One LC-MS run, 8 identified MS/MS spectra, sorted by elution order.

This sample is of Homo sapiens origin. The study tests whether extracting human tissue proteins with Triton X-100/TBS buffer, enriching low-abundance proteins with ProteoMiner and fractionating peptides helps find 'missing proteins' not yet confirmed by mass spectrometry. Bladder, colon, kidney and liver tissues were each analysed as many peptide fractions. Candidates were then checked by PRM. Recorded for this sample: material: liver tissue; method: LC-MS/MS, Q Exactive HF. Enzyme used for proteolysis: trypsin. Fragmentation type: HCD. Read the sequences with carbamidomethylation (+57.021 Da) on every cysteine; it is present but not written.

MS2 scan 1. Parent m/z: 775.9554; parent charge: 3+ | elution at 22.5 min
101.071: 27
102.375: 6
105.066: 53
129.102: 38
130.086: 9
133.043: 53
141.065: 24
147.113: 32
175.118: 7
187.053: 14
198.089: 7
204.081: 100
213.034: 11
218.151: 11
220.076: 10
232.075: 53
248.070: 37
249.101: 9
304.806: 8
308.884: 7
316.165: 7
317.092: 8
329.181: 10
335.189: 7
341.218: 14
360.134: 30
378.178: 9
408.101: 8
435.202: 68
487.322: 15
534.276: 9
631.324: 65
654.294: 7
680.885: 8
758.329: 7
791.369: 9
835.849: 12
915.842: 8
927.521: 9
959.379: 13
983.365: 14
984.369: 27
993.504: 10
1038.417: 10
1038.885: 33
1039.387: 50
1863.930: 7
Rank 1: [Carbamyl]-CTSCKKCCCSCCPVGCAK 90%
Neutral mass: 2324.844 Da | Stretches of unproven order: C1-C9, S10-C12
Interpreted peaks:
147.113 → y1
218.151 → y2
378.178 → y3
435.202 → y4
534.276 → y5
631.324 → y6
316.165 → y6++
1038.417 → y9
129.102 → y1-H2O
130.086 → y1-NH3
408.101 → internal CCS
133.043 → imm(C(cam))

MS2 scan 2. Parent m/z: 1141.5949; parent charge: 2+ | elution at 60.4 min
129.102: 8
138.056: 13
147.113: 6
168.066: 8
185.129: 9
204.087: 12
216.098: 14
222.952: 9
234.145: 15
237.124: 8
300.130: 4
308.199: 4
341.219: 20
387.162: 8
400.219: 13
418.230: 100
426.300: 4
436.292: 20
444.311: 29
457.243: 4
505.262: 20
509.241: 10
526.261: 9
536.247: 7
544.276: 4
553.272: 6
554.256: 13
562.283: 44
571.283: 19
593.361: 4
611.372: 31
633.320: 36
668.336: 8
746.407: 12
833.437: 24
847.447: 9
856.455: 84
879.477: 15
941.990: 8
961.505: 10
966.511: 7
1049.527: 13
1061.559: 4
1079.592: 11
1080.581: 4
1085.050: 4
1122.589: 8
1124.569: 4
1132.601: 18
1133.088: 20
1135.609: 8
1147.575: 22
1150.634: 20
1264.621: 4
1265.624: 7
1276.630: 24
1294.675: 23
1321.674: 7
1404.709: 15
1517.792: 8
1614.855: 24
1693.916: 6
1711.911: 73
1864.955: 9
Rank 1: LASQGNPPLKEWQSLAGSPSSK 99%
Neutral mass: 2281.175 Da | Stretches of unproven order: S3-Q4, K10-E11, W12-Q13, P19-S20
Interpreted peaks:
147.113 → y1
234.145 → y2
418.230 → y4
505.262 → y5
562.283 → y6
633.320 → y7
746.407 → y8
833.437 → y9
1147.575 → y11
1404.709 → y13
1517.792 → y14
1614.855 → y15
1711.911 → y16
856.455 → y16++
941.990 → y18++
1049.527 → y20++
1085.050 → y21++
185.129 → b2
400.219 → b4
457.243 → b5
571.283 → b6
668.336 → b7
1135.609 → b11
1864.955 → b18
129.102 → y1-H2O
544.276 → y6-H2O
847.447 → y16-H2O++
553.272 → b6-H2O
554.256 → b6-NH3
1133.088 → parent-NH3++
216.098 → internal SQ
300.130 → internal QGN
308.199 → internal PPL
387.162 → internal SQGN
436.292 → internal PPLK

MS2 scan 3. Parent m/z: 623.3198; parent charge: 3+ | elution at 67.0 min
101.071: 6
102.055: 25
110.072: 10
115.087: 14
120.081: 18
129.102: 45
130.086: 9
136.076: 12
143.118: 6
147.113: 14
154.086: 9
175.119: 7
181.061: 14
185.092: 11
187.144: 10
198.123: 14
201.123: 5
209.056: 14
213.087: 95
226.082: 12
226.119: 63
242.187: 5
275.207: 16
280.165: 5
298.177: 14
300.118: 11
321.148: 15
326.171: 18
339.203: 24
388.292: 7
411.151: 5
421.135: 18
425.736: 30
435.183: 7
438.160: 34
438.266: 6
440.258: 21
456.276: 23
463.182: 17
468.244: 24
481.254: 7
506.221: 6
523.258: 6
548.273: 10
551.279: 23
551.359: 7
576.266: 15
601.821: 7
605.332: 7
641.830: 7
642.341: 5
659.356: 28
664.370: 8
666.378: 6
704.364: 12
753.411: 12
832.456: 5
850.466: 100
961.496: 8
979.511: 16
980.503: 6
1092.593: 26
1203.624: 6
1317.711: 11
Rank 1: [Gln->pyro-Glu]-QNPDIPQLEPSDYLKK 99%
Neutral mass: 1866.938 Da | Stretches of unproven order: Q1-N2, P3-D4, P6-Q7
Interpreted peaks:
147.113 → y1
275.207 → y2
388.292 → y3
551.359 → y4
666.378 → y5
753.411 → y6
850.466 → y7
425.736 → y7++
979.511 → y8
1092.593 → y9
1317.711 → y11
659.356 → y11++
226.082 → b2
438.160 → b4
129.102 → y1-H2O
130.086 → y1-NH3
832.456 → y7-H2O
961.496 → y8-H2O
481.254 → y8-H2O++
1203.624 → y10-NH3
601.821 → y10-H2O++
209.056 → b2-NH3
421.135 → b4-NH3
300.118 → internal PSD
326.171 → internal PDI
339.203 → internal IPQ
463.182 → internal PSDY
468.244 → internal PQLE
551.279 → internal PDIPQ
576.266 → internal PSDYL
664.370 → internal PDIPQL
704.364 → internal PSDYLK
101.071 → imm(Q)
102.055 → imm(E)
136.076 → imm(Y)

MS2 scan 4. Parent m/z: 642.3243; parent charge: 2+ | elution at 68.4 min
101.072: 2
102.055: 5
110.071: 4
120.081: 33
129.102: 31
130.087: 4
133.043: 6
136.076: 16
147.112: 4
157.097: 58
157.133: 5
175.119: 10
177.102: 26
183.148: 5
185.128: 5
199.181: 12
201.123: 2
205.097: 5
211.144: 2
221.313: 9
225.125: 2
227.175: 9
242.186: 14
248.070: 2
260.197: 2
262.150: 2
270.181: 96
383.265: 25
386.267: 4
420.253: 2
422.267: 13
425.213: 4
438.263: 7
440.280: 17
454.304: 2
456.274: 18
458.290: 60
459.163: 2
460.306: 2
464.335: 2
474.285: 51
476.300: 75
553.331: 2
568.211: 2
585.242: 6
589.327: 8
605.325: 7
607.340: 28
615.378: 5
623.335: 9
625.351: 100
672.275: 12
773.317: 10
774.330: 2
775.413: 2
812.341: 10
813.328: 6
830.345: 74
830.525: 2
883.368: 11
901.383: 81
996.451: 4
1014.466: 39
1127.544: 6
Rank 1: [Carbamyl]-LIIAGTSCYSR 99%
Neutral mass: 1282.634 Da | Stretches of unproven order: none
Interpreted peaks:
175.119 → y1
262.150 → y2
425.213 → y3
585.242 → y4
672.275 → y5
773.317 → y6
830.345 → y7
901.383 → y8
1014.466 → y9
1127.544 → y10
157.097 → b1
270.181 → b2
383.265 → b3
454.304 → b4
568.211 → y4-NH3
812.341 → y7-H2O
813.328 → y7-NH3
883.368 → y8-H2O
996.451 → y9-H2O
129.102 → a1
242.186 → a2
157.133 → internal IA-CO
185.128 → internal IA
199.181 → internal II-CO
227.175 → internal II
248.070 → internal SC
133.043 → imm(C(cam))
136.076 → imm(Y)

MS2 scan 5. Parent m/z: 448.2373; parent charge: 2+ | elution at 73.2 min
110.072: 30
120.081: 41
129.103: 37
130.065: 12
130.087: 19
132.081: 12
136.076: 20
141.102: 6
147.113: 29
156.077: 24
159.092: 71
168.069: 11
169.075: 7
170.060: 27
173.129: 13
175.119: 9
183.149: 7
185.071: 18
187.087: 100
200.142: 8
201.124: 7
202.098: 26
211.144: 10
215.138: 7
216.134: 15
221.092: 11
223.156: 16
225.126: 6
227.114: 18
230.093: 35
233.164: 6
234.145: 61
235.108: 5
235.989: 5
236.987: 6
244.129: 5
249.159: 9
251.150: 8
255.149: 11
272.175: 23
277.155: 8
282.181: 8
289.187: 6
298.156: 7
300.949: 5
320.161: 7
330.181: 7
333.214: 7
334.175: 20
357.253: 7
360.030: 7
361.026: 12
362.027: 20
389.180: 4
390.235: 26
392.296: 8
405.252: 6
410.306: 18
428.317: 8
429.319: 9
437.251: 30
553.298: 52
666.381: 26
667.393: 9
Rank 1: [Carbamyl]-WIYGVSK 99%
Neutral mass: 894.460 Da | Stretches of unproven order: none
Interpreted peaks:
147.113 → y1
234.145 → y2
333.214 → y3
390.235 → y4
553.298 → y5
277.155 → y5++
666.381 → y6
230.093 → b1
129.103 → y1-H2O
130.087 → y1-NH3
216.134 → y2-H2O
202.098 → a1
244.129 → internal GVS
320.161 → internal YGV
334.175 → internal IYG
136.076 → imm(Y)
159.092 → imm(W)

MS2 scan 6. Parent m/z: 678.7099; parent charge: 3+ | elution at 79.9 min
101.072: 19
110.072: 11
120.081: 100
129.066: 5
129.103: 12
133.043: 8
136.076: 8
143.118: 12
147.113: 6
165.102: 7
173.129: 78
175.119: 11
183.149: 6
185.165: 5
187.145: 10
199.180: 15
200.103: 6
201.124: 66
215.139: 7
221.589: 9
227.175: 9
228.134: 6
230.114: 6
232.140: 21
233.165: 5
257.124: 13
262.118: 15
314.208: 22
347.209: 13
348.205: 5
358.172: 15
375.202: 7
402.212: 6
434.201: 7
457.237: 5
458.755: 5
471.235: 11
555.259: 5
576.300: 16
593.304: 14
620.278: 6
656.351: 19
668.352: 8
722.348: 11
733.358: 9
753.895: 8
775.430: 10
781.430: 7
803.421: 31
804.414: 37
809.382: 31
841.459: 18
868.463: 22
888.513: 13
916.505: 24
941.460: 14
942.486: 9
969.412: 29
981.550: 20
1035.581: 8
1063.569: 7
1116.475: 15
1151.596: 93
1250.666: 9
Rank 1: TVILTGAQVPIHALWSDGR 99%
Neutral mass: 2033.108 Da | Stretches of unproven order: T1-V2, L4-T5, G6-Q8, P10-I11, H12-A13, S16-D17
Interpreted peaks:
175.119 → y1
232.140 → y2
434.201 → y4
620.278 → y5
733.358 → y6
941.460 → y8
471.235 → y8++
1151.596 → y10
576.300 → y10++
1250.666 → y11
753.895 → y14++
201.124 → b2
314.208 → b3
173.129 → a2
230.114 → internal TGA
257.124 → internal GAQ
348.205 → internal PIH
358.172 → internal TGAQ
101.072 → imm(Q)
110.072 → imm(H)

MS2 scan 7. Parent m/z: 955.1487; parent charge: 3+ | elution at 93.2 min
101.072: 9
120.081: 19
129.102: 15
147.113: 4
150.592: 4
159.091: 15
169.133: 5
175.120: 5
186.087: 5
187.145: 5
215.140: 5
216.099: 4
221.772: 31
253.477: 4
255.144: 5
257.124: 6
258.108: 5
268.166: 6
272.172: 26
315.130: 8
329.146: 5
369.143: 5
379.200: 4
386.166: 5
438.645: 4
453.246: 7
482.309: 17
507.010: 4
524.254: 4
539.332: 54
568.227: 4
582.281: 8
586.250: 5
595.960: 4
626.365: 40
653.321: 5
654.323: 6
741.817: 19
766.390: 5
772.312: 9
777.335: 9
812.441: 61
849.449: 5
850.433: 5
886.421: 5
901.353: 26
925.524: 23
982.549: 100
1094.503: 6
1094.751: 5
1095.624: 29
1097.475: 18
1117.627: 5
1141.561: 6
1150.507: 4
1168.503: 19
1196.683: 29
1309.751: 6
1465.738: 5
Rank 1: ASSDGPAGEEPVAGQEALTLGLWSGPLPR as its M+1 isotope 90%
Neutral mass: 2862.424 Da (M+1 peak) | Stretches of unproven order: A1-A7, G8-E9, P11-V12, G14-A17, P26-L27
Interpreted peaks:
175.120 → y1
272.172 → y2
482.309 → y4
539.332 → y5
626.365 → y6
812.441 → y7
925.524 → y8
982.549 → y9
1095.624 → y10
1196.683 → y11
1309.751 → y12
586.250 → b7
772.312 → b9
901.353 → b10
1097.475 → b12
1168.503 → b13
255.144 → y2-NH3
1150.507 → b13-H2O
186.087 → internal GQ
187.145 → internal LT-CO
215.140 → internal LT
257.124 → internal AGQ
258.108 → internal QE
268.166 → internal PVA
315.130 → internal GQE
329.146 → internal QEA
386.166 → internal AGQE
453.246 → internal PVAGQ
101.072 → imm(Q)
159.091 → imm(W)

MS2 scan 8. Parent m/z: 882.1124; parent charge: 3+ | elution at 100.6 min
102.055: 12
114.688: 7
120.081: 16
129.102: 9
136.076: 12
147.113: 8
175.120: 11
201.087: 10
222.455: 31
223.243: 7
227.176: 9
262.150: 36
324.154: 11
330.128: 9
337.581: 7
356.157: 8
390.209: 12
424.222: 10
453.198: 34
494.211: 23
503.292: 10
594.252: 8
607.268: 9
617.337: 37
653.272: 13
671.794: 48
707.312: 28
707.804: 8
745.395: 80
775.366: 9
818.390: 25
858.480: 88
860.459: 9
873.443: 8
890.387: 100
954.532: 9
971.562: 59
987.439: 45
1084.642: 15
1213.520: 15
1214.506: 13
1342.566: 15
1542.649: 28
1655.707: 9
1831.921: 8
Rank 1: CVLGPHQDPPEEAELLLQNLQSR as its M+1 isotope 90%
Neutral mass: 2643.315 Da (M+1 peak) | Stretches of unproven order: C1-E14
Interpreted peaks:
175.120 → y1
262.150 → y2
390.209 → y3
503.292 → y4
617.337 → y5
745.395 → y6
858.480 → y7
971.562 → y8
1084.642 → y9
954.532 → y8-NH3
890.387 → b8-NH3
987.439 → b9-NH3
1213.520 → b11-NH3
607.268 → b11-NH3++
1342.566 → b12-NH3
671.794 → b12-NH3++
707.312 → b13-NH3++
1542.649 → b14-NH3
201.087 → internal EA
227.176 → internal LL
324.154 → internal PPE
330.128 → internal EEA
453.198 → internal PPEE
653.272 → internal PPEEAE
102.055 → imm(E)